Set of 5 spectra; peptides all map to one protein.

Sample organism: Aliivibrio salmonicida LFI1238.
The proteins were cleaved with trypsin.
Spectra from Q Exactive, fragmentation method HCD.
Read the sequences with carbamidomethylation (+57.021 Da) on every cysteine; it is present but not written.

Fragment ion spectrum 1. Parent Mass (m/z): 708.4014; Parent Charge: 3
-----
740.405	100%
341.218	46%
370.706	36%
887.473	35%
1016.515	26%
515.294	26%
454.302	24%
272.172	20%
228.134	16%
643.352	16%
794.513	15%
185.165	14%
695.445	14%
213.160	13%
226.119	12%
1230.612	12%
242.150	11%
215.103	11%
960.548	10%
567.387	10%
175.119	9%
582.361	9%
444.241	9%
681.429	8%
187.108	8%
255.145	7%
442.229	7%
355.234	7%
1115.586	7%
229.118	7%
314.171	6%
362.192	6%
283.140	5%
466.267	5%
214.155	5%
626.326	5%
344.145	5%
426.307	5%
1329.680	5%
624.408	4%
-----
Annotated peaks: 175.119 y1; 272.172 y2; 515.294 y5; 643.352 y6; 740.405 y7; 370.706 y7^2; 887.473 y8; 444.241 y8^2; 1016.515 y9; 1115.586 y10; 1230.612 y11; 1329.680 y12; 213.160 b2; 341.218 b3; 454.302 b4; 567.387 b5; 624.408 b6; 695.445 b7; 794.513 b8; 255.145 y2-NH3; 626.326 y6-NH3; 362.192 y7-NH3^2; 185.165 a2; 426.307 a4; 187.108 internal SV; 214.155 internal QI-CO; 215.103 internal VD; 226.119 internal PQ; 228.134 internal VQ; 229.118 internal VE; 242.150 internal QI; 283.140 internal PQG; 314.171 internal VVD; 344.145 internal DVE; 355.234 internal QII
Peptide candidates:
* IVQIIGAVVDVEFPQGSVPR [99%]

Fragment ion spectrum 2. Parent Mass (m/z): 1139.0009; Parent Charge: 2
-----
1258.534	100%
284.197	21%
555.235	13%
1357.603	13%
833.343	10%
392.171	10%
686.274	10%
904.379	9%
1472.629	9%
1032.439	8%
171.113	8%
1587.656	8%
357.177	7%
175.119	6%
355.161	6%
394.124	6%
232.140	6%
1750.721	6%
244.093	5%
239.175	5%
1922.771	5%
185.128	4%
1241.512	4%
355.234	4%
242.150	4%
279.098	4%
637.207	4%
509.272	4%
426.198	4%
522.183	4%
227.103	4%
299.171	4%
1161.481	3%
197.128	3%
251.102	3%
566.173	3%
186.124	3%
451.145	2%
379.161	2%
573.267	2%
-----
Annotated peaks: 175.119 y1; 232.140 y2; 392.171 y3; 555.235 y4; 686.274 y5; 833.343 y6; 904.379 y7; 1032.439 y8; 1161.481 y9; 1258.534 y10; 1357.603 y11; 1472.629 y12; 1587.656 y13; 1750.721 y14; 1922.771 y16; 171.113 b2; 284.197 b3; 355.234 b4; 1241.512 y10-NH3; 509.272 b6-H2O; 185.128 internal LA; 197.128 internal VP; 227.103 internal PE; 242.150 internal LAG; 244.093 internal AGD; 251.102 internal DY-CO; 279.098 internal DY; 355.161 internal PEQ; 357.177 internal LAGD; 394.124 internal DYD; 426.198 internal PEQA; 451.145 internal GDYD; 573.267 internal PEQAF
Peptide candidates:
* GLLAGDYDDVPEQAFMYCGR [99%]

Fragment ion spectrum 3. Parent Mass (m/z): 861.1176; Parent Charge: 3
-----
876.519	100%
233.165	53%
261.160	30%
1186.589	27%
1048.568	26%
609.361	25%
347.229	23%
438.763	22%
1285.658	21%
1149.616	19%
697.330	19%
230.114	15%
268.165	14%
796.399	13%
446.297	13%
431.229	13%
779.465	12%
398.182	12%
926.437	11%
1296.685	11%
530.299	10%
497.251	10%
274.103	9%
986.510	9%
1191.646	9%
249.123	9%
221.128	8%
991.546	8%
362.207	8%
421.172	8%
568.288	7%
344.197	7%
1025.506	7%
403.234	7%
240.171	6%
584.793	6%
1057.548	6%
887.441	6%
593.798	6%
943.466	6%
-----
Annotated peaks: 347.229 y3; 446.297 y4; 609.361 y5; 779.465 y7; 876.519 y8; 438.763 y8^2; 991.546 y9; 1048.568 y10; 1149.616 y11; 1296.685 y12; 261.160 b2; 362.207 b3; 887.441 b7; 986.510 b8; 1057.548 b9; 1186.589 b10; 593.798 b10^2; 1285.658 b11; 344.197 b3-H2O; 584.793 b10-H2O^2; 233.165 a2; 221.128 internal FT-CO; 230.114 internal TQ; 249.123 internal FT; 268.165 internal PGI; 274.103 internal TGD; 398.182 internal PYH; 421.172 internal FTGD; 431.229 internal PGIY; 497.251 internal PYHV; 530.299 internal PGIYV; 568.288 internal PYHVA; 697.330 internal PYHVAE
Peptide candidates:
* FLTQPYHVAEVFTGDPGIYVSLK [99%]

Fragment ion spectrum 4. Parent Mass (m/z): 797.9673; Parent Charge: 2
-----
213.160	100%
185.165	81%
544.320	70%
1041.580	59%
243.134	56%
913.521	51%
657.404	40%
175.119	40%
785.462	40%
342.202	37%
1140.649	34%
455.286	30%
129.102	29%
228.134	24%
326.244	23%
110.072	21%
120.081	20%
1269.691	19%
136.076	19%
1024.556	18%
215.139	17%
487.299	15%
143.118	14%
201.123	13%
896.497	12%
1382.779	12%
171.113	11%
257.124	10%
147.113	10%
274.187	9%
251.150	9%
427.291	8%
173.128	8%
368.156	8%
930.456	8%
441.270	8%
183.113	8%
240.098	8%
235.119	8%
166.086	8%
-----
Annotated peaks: 175.119 y1; 274.187 y2; 487.299 y5; 544.320 y6; 657.404 y7; 785.462 y8; 913.521 y9; 1041.580 y10; 1140.649 y11; 1269.691 y12; 1382.779 y13; 213.160 b2; 326.244 b3; 455.286 b4; 896.497 y9-NH3; 1024.556 y10-NH3; 185.165 a2; 427.291 a4; 143.118 internal IG-CO; 171.113 internal IG; 215.139 internal LE-CO; 228.134 internal VQ; 243.134 internal LE; 257.124 internal QQ; 342.202 internal VLE; 441.270 internal VLEV
Peptide candidates:
* LVLEVQQQIGGGVVR [99%]

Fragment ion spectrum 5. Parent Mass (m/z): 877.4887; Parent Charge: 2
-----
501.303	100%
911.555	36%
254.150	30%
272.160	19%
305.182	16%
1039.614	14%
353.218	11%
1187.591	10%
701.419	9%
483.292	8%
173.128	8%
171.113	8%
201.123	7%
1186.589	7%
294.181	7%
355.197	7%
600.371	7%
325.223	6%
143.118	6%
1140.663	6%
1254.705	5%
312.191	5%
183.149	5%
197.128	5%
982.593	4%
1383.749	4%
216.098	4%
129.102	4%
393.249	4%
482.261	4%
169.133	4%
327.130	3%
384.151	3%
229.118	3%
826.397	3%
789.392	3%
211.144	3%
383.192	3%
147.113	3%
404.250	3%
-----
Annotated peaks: 147.113 y1; 305.182 y3; 404.250 y4; 501.303 y5; 600.371 y6; 701.419 y7; 911.555 y9; 982.593 y10; 1039.614 y11; 1140.663 y12; 1254.705 y13; 1383.749 y14; 171.113 b2; 272.160 b3; 129.102 y1-H2O; 483.292 y5-H2O; 254.150 b3-H2O; 353.218 b4-H2O; 482.261 b5-H2O; 826.397 b9-NH3; 143.118 a2; 169.133 internal VP-CO; 173.128 internal TV-CO; 183.149 internal PI-CO; 197.128 internal VP; 201.123 internal TV; 211.144 internal PI; 216.098 internal NT; 229.118 internal VE; 294.181 internal PIT-H2O; 312.191 internal PIT; 355.197 internal PVGT
Peptide candidates:
* GLTVENTGAPITVPVGTK [99%]

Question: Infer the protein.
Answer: ATP synthase subunit beta (atpD, B6EHG4).

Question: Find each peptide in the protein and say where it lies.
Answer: IVQIIGAVVDVEFPQGSVPR (6-25), LVLEVQQQIGGGVVR (39-53), GLTVENTGAPITVPVGTK (66-83), FLTQPYHVAEVFTGDPGIYVSLK (407-429), GLLAGDYDDVPEQAFMYCGR (437-456).

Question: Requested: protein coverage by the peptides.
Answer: 96 of the 467 residues, or 21%.